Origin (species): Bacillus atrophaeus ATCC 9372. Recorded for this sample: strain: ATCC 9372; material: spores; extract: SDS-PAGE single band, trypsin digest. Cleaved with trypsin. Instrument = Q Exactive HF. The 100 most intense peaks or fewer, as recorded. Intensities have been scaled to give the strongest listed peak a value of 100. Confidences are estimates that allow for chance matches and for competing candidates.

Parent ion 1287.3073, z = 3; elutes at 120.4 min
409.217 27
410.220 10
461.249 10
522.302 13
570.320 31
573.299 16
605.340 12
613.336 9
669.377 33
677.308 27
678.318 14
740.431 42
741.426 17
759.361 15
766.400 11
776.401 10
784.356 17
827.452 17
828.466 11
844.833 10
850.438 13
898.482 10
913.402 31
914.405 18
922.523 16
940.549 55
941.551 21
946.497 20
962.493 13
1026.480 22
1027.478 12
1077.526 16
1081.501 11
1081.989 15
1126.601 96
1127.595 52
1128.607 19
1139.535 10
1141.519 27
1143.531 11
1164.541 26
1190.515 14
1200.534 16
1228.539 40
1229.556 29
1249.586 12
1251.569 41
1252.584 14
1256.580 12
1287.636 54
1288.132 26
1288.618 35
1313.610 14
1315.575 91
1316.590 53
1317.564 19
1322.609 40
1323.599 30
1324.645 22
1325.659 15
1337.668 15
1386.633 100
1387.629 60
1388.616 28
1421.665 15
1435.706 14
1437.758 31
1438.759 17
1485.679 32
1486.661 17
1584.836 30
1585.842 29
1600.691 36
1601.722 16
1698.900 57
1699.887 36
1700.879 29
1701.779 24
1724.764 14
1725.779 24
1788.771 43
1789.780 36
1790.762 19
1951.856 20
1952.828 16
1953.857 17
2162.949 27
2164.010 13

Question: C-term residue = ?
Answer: Arginine (R).

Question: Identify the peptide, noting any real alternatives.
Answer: KGGDLVVASIGEPTLFNPLYSTDVASSDIEDM(+15.99)IFSR
Est. probability: 0.99
Other contenders: n/a

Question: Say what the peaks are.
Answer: 409.217 is y3, 410.220 is y3 M+1, 522.302 is y4, 570.320 is b6, 573.299 is int PTLFN, 605.340 is y5-CH4SO, 669.377 is b7, 677.308 is int PLYSTD, 740.431 is b8, 784.356 is y6, 827.452 is b9, 898.482 is b18++, 913.402 is y7, 914.405 is y7 M+1, 922.523 is b10-H2O, 940.549 is b10, 941.551 is b10 M+1, 946.497 is b19-NH3++, 962.493 is y8-CH4SO, 1026.480 is y8, 1027.478 is y8 M+1, 1081.501 is y19++, 1126.601 is b12, 1127.595 is b12 M+1, 1128.607 is b12 M+2, 1141.519 is y9, 1164.541 is y10-CH4SO, 1228.539 is y10, 1315.575 is y11, 1322.609 is y12-CH4SO, 1386.633 is y12, 1387.629 is y12 M+1, 1437.758 is b15, 1438.759 is b15 M+1, 1485.679 is y13, 1584.836 is b16, 1585.842 is b16 M+1, 1600.691 is y14, 1698.900 is b17, 1701.779 is y15, 1788.771 is y16, 1789.780 is y16 M+1, 1951.856 is y17

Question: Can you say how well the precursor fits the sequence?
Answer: Compared with the calculated m/z (1287.3031), the error amounts to +3.3 ppm.